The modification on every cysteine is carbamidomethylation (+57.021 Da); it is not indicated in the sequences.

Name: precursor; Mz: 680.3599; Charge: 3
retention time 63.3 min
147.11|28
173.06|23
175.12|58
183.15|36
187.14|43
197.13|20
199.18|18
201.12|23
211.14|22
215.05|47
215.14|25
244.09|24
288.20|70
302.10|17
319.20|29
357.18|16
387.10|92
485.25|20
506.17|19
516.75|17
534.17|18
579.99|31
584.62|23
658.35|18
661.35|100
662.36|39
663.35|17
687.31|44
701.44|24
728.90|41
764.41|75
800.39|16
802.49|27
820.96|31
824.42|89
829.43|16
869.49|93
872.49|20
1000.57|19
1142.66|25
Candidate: N[+0.9840]GEPLASQNRVEVLAGDLR 0.90
Molecular formula: C85H143N27O31; Theoretical neutral mass: 2038.0443 Da; Intensity explained: 35%; Cleavages seen: 8 of 18; Precursor neutral mass: 2038.058 Da; Order not shown by the fragments: N1-G2, S7-V11, E12-D17
What each peak is: 173.06 (b2), 175.12 (y1), 244.09 (int AGD), 288.20 (y2), 302.10 (b3), 357.18 (int LAGD), 579.99 (y16^3+), 728.90 (y13^2+), 764.41 (y14^2+), 820.96 (y15^2+), 869.49 (y16^2+), 872.49 (y8)

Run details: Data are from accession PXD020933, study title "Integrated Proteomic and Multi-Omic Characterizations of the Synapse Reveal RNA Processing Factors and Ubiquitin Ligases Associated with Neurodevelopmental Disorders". Species in the dataset: Homo sapiens and Mus musculus. Sample details: strain: hiPSC-derived induced neurons; material: induced neurons; time: 3 weeks; extract: postsynaptic density fraction. The sample was digested using trypsin. The instrument was Q Exactive, and the fragmentation method was HCD.